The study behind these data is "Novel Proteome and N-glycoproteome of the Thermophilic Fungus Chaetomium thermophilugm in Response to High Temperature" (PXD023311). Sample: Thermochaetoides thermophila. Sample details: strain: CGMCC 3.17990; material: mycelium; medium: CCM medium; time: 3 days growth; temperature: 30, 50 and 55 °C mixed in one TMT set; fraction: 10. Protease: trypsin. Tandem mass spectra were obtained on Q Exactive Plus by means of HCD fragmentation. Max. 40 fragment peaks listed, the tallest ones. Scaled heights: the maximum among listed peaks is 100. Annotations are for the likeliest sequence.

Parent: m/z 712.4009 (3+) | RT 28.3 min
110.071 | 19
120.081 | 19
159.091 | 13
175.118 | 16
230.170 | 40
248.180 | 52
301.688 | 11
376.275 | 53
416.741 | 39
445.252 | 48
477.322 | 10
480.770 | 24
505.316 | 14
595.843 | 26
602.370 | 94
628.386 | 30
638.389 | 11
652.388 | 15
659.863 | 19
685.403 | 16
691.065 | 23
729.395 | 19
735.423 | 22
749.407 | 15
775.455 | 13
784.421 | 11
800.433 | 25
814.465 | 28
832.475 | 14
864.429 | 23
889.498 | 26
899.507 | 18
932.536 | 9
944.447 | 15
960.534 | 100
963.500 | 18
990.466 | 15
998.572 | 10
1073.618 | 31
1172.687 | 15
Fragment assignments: 376.275 [y1 +K[TMT6plex]]; 505.316 [y2 +E]; 602.370 [y3 +P]; 301.688 [y3^2]; 749.407 [y4 +M[Oxidation]]; 864.429 [y5 +D]; 963.500 [y6 +V]; 628.386 [b4]; 775.455 [b5 +F]; 832.475 [b6 +G]; 889.498 [b7 +G]; 960.534 [b8 +A]; 1073.618 [b9 +I]; 1172.687 [b10 +V]; 685.403 [y4-64]; 800.433 [y5-64]; 899.507 [y6-64]; 998.572 [y7-64]; 814.465 [b6-18]; 932.536 [a8]; 691.065 [p-64^3]; 120.081 [imm F]; 230.170 [cleaved tag]
First choice: [TMT6plex]-STPLFGGAIVVDM[Oxidation]PEK[TMT6plex] 0.90
Modified residues: a TMT 6/10/11-plex tag on the N-terminus, oxidation on M13 and a TMT 6/10/11-plex tag on K16; Chemical formula: C91[13C]8H161N19[15N]2O28S; Mass error: +2.8 ppm; Matched intensity: 63%; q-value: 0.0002; Order taken from the database: S1-L4